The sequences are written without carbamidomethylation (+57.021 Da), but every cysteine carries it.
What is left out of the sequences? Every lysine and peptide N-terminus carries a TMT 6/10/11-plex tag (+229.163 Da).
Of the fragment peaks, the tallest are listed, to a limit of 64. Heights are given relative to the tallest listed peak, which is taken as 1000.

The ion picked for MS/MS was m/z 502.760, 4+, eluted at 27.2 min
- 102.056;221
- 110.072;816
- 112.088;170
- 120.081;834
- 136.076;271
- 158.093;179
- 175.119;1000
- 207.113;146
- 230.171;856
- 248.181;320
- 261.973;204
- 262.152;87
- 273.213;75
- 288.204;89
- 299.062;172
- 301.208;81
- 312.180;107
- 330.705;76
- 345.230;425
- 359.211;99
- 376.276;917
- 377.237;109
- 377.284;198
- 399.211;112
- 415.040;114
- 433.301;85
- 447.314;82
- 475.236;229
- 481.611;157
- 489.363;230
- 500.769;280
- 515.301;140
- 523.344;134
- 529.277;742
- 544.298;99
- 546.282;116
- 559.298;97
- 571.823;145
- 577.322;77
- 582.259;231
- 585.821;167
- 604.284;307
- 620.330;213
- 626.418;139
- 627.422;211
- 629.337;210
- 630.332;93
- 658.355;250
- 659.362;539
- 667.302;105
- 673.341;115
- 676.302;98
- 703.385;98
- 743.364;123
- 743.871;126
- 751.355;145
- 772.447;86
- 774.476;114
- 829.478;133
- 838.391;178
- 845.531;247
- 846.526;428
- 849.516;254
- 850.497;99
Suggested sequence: RLQQ[Deamidated]EDGISFEYHR 75% / RLQ[Deamidated]QEDGISFEYHR 15%
Protein's organism: Rattus norvegicus; Measured neutral mass: 2007.011 Da
Marked peaks, assuming the first: 102.056 Imm-E; 110.072 Imm-H; 112.088 Imm-R-NH3; 120.081 Imm-F; 136.076 Imm-Y; 158.093 y1-NH3; 175.119 y1; 230.171 cleaved tag; 312.180 y2; 475.236 y3; 500.769 b6^2; 529.277 b7^2; 585.821 b8^2; 604.284 y4; 620.330 b9-H2O^2; 627.422 b3; 629.337 b9^2; 751.355 y5; 838.391 y6

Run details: The sample analysed here came from Rattus norvegicus. Recorded for this sample: material: adenohypophysis; multiplexed conditions: negative control and GnRH (gonadorelin) treated. Protease: trypsin. For these measurements the instrument was Q Exactive HF and fragmentation was done by HCD.